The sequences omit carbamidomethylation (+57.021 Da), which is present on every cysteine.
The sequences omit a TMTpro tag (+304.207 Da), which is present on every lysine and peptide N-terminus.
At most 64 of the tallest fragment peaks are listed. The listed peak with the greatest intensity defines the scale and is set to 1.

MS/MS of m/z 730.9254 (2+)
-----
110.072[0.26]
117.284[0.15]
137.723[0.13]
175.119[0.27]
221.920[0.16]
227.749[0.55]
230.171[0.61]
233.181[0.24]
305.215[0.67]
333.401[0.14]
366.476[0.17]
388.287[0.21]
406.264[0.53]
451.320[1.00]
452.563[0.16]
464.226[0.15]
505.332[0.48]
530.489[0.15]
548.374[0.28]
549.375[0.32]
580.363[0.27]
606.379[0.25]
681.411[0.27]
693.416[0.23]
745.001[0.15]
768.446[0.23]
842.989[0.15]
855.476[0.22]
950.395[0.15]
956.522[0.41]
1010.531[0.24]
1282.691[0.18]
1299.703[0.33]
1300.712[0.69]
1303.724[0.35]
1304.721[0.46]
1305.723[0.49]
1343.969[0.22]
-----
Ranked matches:
1. TVTSSTEK (near certain)
PTMs: only the fixed ones | Elemental formula: C50[13C]14H111N11[15N]4O22 | Monoisotopic mass: 1459.8379 Da | Mass error: -1.1 ppm | Intensity explained: 40% | Cleavages seen: 7 of 7 | Source protein: Rap guanine nucleotide exchange factor 6 (RAPGEF6, Q8TEU7) | Location: 1478-1485 | Protein's organism: Homo sapiens
Fragment ions: 305.22 (whole tag), 406.26 (b1+), 451.32 (y1+), 505.33 (b2+), 580.36 (y2+), 606.38 (b3+), 681.41 (y3+), 693.42 (b4+), 768.45 (y4+), 855.48 (y5+), 956.52 (y6+), 1010.53 (b7+)

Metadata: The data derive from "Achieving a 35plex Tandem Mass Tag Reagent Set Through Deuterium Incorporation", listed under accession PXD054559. The analysed material came from Homo sapiens. Conditions of this sample: material: cells. Digestion protease: trypsin. Peptides were fragmented with HCD.